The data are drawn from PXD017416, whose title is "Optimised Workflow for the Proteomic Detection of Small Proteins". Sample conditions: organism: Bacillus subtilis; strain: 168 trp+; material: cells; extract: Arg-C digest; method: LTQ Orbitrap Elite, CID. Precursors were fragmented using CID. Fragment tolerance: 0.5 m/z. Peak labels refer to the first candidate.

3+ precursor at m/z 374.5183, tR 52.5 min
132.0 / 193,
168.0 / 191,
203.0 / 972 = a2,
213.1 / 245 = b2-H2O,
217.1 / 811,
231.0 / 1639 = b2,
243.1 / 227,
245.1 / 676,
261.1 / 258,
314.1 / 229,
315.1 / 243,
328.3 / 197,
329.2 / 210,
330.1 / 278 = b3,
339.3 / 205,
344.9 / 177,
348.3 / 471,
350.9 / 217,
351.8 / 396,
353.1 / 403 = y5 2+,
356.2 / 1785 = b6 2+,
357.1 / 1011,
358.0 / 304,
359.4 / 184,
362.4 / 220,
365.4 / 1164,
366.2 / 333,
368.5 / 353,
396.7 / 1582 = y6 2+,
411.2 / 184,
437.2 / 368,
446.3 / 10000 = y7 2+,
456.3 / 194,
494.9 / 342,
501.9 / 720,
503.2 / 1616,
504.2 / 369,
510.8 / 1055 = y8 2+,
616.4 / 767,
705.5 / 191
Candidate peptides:
1. TEVSMYHVR (prob. 99%)
PTMs: none
Intensity explained: 58%
Termini: one end was not made by the enzyme